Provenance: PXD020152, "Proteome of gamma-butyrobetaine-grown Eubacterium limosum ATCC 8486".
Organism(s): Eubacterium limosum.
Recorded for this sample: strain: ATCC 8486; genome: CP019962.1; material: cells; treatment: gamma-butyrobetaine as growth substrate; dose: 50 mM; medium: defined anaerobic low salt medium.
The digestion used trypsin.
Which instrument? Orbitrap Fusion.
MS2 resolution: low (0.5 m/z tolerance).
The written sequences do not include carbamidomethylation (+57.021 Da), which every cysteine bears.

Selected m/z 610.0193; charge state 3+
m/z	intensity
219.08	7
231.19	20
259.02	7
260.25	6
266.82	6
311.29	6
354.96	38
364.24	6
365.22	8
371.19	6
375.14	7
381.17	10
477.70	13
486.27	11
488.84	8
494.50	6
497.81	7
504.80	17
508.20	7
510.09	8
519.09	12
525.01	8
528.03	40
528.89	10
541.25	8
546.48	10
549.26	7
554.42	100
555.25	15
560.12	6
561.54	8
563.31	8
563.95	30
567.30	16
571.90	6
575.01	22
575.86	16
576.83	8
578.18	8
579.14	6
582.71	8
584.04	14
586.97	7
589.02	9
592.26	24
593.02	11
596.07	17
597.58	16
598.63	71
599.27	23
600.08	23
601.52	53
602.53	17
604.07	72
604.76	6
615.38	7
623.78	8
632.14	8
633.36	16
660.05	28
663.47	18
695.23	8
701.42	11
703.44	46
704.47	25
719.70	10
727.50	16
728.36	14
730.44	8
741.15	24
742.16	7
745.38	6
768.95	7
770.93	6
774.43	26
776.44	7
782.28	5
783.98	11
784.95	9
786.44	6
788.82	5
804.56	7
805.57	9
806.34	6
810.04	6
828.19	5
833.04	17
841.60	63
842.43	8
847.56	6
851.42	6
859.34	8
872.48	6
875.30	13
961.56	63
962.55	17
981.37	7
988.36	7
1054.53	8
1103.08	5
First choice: KAVLESVILTAAEQDLK
Match probability: 0.99
Mods: none
Formula: C81H142N20O27
Calculated monoisotopic mass: 1827.0353 Da
Precursor mass error: +0.4 ppm
Matched intensity: 35%
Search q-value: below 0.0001
Protein match: Uncharacterized protein (B2M23_05275, A0AAC9QSS2)
Location: 25-41
Organism: Eubacterium limosum
Order not fixed by the main ion series: K1-E5, S6-L9, D15-L16
Identified fragments: 375.14 y3, 703.44 y6, 774.43 y7, 875.30 y8, 541.25 b5, 477.70 b9²⁺, 1054.53 b10, 528.03 b10²⁺, 563.31 b11²⁺, 598.63 b12²⁺, 663.47 b13²⁺, 841.60 b16²⁺, 554.42 b11-H2O²⁺, 727.50 b7 or b14²⁺, 604.07 prec-H2O³⁺, 704.47 y6 iso1